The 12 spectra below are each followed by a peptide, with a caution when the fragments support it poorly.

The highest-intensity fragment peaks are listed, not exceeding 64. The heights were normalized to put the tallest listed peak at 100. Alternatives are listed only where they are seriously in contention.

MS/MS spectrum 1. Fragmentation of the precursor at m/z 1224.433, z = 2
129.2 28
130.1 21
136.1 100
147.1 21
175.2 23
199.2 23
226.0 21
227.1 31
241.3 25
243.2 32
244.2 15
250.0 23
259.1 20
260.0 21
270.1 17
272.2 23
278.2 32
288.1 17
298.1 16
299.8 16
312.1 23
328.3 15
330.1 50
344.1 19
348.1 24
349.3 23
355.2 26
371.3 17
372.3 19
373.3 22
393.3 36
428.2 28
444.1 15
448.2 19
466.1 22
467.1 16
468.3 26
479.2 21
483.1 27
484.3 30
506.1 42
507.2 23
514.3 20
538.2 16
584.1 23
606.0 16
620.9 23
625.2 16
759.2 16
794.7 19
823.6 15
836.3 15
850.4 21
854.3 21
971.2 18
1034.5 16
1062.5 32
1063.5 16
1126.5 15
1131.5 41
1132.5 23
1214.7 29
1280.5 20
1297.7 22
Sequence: EENQTGPT[Phospho]TT[Phospho]PS[Phospho]DTQDLDMK
Match probability: 15%
Other possibilities: EENQT[Phospho]GPTTT[Phospho]PS[Phospho]DTQDLDMK 15%; EENQTGPTT[Phospho]T[Phospho]PS[Phospho]DTQDLDMK 10%; EENQTGPT[Phospho]TT[Phospho]PSDT[Phospho]QDLDMK 10%
Peak assignments under the best match:
506.1  y(4)
1131.5  y(10)-H3PO4
393.3  y(3)
278.2  y(2)
484.3  b(4)-NH3
129.2  y(1)-H2O
483.1  b(4)-H2O
355.2  b(3)-H2O
584.1  b(5)-H2O
373.3  b(3)
850.4  y(7)
147.1  y(1)
259.1  b(2)
1034.5  y(9)-H3PO4

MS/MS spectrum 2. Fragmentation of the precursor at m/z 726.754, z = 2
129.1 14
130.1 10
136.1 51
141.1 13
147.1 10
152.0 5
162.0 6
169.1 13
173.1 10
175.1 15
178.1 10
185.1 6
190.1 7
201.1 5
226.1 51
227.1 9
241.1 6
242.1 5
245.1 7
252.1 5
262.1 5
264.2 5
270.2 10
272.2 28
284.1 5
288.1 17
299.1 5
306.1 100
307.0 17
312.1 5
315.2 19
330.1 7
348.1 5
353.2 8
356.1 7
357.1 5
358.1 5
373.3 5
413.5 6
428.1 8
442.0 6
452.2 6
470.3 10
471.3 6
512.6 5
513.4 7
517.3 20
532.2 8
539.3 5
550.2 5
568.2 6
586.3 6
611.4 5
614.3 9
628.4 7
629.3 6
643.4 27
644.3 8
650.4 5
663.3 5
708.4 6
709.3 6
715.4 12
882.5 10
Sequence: DGDSGS[Phospho]LGS[Phospho]PSASR
Match probability: 50%
Other possibilities: DGDS[Phospho]GSLGS[Phospho]PSASR 40%
Peak assignments under the best match:
643.4  y(7)-H3PO4
517.3  y(5)
315.2  y(3)-H2O
288.1  b(3)
175.1  y(1)
173.1  b(2)
270.2  b(3)-H2O
614.3  b(7)-H3PO4
644.3  y(7)-H3PO4 isotope
245.1  y(2)-NH3
586.3  y(6)-H3PO4
262.1  y(2)

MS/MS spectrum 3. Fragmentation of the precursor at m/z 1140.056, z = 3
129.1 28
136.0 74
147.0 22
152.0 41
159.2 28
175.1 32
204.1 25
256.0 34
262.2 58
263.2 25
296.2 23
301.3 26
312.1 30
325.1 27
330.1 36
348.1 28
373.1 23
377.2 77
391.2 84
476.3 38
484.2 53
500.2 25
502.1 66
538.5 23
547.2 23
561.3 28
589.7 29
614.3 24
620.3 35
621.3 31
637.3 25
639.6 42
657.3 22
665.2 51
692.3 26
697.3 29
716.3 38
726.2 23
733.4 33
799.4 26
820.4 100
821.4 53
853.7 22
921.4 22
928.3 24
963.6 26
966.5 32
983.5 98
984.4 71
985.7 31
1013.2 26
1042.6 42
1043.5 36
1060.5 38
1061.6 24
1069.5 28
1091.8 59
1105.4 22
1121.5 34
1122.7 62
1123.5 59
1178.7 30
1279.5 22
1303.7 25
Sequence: unidentified

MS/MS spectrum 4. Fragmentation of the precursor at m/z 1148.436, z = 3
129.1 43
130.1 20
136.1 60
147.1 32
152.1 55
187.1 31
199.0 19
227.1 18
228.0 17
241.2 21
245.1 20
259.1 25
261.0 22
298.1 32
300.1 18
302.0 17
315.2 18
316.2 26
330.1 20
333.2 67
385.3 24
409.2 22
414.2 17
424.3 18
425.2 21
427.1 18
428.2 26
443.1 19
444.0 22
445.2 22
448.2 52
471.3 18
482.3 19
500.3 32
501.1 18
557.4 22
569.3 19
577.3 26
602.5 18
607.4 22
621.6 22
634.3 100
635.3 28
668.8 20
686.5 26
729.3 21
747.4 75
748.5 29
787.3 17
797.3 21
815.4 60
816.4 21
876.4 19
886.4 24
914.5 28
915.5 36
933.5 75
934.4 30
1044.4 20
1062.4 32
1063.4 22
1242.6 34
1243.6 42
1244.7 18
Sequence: KLEEGEEVSGS[Phospho]DIS[Phospho]GSEEDDEEGELGEDGEK
Match probability: 25%
Other possibilities: KLEEGEEVSGS[Phospho]DISGS[Phospho]EEDDEEGELGEDGEK 20%; KLEEGEEVS[Phospho]GSDIS[Phospho]GSEEDDEEGELGEDGEK 20%; KLEEGEEVS[Phospho]GSDISGS[Phospho]EEDDEEGELGEDGEK 20%
Peak assignments under the best match:
634.3  y(6)
747.4  y(7)
933.5  y(9)
333.2  y(3)
815.4  b(7)
448.2  y(4)
129.1  y(1)-H2O
1242.6  b(12)-H3PO4
500.3  b(4)
147.1  y(1)
1062.4  y(10)
934.4  y(9) isotope
748.5  y(7) isotope
635.3  y(6) isotope
914.5  b(8)
686.5  b(6)
577.3  y(5)
316.2  y(3)-NH3
259.1  y(2)-NH3
886.4  a(8)
1063.4  y(10) isotope
557.4  b(5)
797.3  b(7)-H2O
816.4  b(7) isotope
482.3  b(4)-H2O
876.4  y(8)
315.2  y(3)-H2O

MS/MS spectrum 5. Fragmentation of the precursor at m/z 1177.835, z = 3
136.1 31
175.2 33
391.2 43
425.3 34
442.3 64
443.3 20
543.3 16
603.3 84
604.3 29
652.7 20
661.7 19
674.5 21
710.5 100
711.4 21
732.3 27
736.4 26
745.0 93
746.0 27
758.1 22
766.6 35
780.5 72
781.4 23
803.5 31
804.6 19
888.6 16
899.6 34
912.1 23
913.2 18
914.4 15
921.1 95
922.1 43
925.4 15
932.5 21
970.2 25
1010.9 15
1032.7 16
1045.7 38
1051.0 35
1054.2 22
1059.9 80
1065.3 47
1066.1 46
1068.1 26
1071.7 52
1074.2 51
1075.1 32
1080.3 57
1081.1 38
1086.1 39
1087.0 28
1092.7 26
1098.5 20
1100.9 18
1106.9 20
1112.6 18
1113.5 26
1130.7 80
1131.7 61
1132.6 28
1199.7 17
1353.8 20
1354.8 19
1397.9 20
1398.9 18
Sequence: FSRPDESSQNRDS[Phospho]APTT[Phospho]PTS[Phospho]PTEFLTPGLR
Match probability: 40%
Other possibilities: FSRPDESSQNRDS[Phospho]APTT[Phospho]PT[Phospho]SPTEFLTPGLR 10%; FSRPDESSQNRDS[Phospho]APT[Phospho]TPTS[Phospho]PTEFLTPGLR 5%; FSRPDES[Phospho]SQNRDSAPTT[Phospho]PTS[Phospho]PTEFLTPGLR 5%
Peak assignments under the best match:
710.5  b(12)^2
745.0  b(13)-H3PO4^2
603.3  b(5)
1130.7  y(10)
780.5  b(14)-H3PO4^2
442.3  y(4)
1131.7  y(10) isotope
391.2  b(3)
425.3  y(4)-NH3
175.2  y(1)
803.5  y(7)
604.3  b(5) isotope
732.3  b(6)
1113.5  y(10)-NH3
970.2  b(17)-H3PO4^2
932.5  y(8)
443.3  y(4) isotope
804.6  y(7) isotope
1112.6  y(10)-H2O
1199.7  y(11)-H3PO4
543.3  y(5)

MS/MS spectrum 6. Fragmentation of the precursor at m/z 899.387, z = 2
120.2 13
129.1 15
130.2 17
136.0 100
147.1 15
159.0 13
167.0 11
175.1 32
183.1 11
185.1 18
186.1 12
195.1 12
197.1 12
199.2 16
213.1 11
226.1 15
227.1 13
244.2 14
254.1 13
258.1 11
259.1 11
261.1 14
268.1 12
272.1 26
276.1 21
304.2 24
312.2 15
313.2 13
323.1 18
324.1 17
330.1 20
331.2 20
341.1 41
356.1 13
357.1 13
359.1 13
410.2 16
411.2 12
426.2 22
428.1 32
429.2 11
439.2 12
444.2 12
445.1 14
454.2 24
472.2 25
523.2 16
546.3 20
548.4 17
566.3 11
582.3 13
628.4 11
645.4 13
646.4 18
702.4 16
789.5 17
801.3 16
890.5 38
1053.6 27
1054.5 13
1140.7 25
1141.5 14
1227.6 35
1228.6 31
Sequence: no peptide assigned

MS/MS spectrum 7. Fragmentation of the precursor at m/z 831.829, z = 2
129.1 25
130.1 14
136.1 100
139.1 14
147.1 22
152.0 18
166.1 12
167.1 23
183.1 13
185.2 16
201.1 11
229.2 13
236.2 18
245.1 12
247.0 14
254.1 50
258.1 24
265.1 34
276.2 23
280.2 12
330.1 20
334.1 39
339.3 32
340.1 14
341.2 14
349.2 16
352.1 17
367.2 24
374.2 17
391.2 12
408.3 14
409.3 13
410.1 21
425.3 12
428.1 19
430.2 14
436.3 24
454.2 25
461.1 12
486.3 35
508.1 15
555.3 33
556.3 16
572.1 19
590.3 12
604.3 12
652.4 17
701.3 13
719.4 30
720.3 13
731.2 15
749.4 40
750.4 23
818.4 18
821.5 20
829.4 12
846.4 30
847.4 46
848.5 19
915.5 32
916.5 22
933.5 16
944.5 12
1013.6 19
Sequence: S[Phospho]PSLSPS[Phospho]PPS[Phospho]PIEK
Match probability: 70%
Other possibilities: SPS[Phospho]LSPS[Phospho]PPS[Phospho]PIEK 15%; S[Phospho]PSLS[Phospho]PSPPS[Phospho]PIEK 5%
Peak assignments under the best match:
254.1  b(3)-H3PO4
847.4  y(7)
749.4  y(7)-H3PO4
334.1  b(3)-H2O
486.3  y(4)
265.1  b(2)
555.3  y(5)-H3PO4
129.1  y(1)-H2O
454.2  b(5)-H3PO4
258.1  y(2)-H2O
367.2  b(4)-H3PO4
167.1  b(2)-H3PO4
276.2  y(2)
147.1  y(1)
848.5  y(7) isotope
1013.6  y(9)-H3PO4
652.4  y(6)-H3PO4
352.1  b(3)
556.3  y(5)-H3PO4 isotope
247.0  b(2)-H2O
829.4  y(7)-H2O

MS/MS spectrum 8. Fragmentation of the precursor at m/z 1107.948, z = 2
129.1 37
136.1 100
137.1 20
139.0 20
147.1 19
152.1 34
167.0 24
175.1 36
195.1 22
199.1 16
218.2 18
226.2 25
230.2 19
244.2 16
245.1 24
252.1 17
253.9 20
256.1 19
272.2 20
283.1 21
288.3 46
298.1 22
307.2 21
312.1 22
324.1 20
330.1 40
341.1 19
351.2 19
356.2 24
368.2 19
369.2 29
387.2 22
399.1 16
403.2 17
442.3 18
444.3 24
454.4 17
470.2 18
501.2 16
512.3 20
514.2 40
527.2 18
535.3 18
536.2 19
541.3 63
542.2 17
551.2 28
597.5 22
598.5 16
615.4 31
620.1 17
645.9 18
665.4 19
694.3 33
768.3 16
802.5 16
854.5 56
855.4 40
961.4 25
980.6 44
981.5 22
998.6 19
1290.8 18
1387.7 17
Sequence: GNKS[Phospho]PS[Phospho]PPPDGS[Phospho]PAATPEIR
Match probability: 95%
Order taken from the database: G1-P7, P9-S12, P13-A15, P17-E18
Peak assignments:
854.5  y(8)
288.3  y(2)
980.6  y(10)-H3PO4
514.2  y(4)
175.1  y(1)
694.3  y(13)^2 or y(14)-H3PO4^2
615.4  y(5)
369.2  b(4)-H3PO4
981.5  y(10)-H3PO4 isotope
283.1  b(3)-NH3
272.2  a(3)
536.2  a(5)
645.9  y(12)^2
1387.7  y(13)
802.5  b(16)-H3PO4^2

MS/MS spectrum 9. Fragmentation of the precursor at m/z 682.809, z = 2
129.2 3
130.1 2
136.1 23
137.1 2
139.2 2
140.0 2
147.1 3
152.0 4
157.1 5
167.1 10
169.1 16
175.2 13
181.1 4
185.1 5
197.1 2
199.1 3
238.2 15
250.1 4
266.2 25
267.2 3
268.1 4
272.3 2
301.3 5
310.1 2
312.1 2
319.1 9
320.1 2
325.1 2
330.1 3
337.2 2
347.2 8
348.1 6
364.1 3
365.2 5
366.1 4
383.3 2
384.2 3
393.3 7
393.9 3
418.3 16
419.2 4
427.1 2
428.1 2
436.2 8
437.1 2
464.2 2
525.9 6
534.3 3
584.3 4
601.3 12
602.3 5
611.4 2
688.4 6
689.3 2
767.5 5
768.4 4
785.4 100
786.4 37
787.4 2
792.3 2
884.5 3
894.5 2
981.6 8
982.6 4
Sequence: ESS[Phospho]PVPSPTLDR
Match probability: 90%
Other possibilities: ES[Phospho]SPVPSPTLDR 10%
Order taken from the database: E1-S3, P8-D11
Peak assignments under the best match:
785.4  y(7)
786.4  y(7) isotope
175.2  y(1)
601.3  y(5)
981.6  y(9)
688.4  y(6)
157.1  y(1)-H2O
767.5  y(7)-H2O
602.3  y(5) isotope
584.3  y(5)-NH3
982.6  y(9) isotope
884.5  y(8)
384.2  b(3)
199.1  b(2)-H2O
383.3  b(4)-H3PO4
689.3  y(6) isotope

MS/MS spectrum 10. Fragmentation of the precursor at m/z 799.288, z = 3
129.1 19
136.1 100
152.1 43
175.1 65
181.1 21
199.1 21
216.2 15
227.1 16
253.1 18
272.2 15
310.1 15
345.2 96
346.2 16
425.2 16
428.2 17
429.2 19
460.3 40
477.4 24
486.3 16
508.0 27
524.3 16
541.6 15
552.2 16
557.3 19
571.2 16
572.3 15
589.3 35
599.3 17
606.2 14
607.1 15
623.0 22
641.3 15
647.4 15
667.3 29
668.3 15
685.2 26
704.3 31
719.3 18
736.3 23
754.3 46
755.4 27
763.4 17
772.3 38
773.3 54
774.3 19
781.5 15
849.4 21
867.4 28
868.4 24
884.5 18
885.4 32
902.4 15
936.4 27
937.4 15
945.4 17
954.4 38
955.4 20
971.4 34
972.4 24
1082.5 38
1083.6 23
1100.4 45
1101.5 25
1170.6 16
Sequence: EDSTHDSLSQES[Phospho]ES[Phospho]DEDGIR
Match probability: 98%
Order taken from the database: E1-D6, S9-Q10, E11-E13, G18-I19
Peak assignments:
345.2  y(3)
175.1  y(1)
773.3  y(7)-H3PO4
754.3  b(7)-H2O or b(13)-H2O^2
1100.4  b(10)
460.3  y(4)
954.4  b(9)-H2O
772.3  b(7)
589.3  y(5)
885.4  b(8)
704.3  y(6)
667.3  b(6)-H2O
867.4  b(8)-H2O
685.2  b(6)
1101.5  b(10) isotope
955.4  b(9)-H2O isotope
774.3  y(7)-H3PO4 isotope
763.4  b(13)^2
552.2  b(5)-H2O
227.1  b(2)-H2O
571.2  y(5)-H2O
902.4  y(8)-H3PO4
668.3  b(6)-H2O isotope
606.2  b(11)-H2O^2

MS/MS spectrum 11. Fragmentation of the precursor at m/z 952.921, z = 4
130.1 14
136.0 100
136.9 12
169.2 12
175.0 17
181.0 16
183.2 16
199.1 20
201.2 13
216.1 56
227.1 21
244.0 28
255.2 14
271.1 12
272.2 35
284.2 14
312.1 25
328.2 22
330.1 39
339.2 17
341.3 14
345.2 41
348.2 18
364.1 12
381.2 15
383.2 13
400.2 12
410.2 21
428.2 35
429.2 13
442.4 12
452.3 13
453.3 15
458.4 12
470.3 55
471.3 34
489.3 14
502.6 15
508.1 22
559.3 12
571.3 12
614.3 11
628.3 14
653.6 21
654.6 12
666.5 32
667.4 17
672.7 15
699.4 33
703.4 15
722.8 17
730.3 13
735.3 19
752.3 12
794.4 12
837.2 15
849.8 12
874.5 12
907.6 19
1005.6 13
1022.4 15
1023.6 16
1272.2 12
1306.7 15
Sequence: unidentified

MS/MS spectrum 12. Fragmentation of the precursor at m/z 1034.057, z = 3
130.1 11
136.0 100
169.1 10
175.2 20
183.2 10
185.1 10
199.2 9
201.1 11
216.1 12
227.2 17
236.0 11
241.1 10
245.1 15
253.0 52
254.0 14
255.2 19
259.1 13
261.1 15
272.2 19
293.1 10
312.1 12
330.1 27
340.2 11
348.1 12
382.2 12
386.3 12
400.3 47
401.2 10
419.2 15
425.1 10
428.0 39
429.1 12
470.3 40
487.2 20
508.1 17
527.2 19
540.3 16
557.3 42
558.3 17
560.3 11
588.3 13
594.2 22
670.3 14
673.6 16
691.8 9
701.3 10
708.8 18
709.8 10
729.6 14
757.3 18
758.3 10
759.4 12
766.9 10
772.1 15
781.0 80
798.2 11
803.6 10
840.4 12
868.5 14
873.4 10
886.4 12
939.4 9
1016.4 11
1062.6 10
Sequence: no reliable match

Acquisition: The sample was sourced from Mus musculus. Measurements were performed with Orbitrap Fusion Lumos as the instrument. The fragment scans are low resolution (about ±0.5 m/z).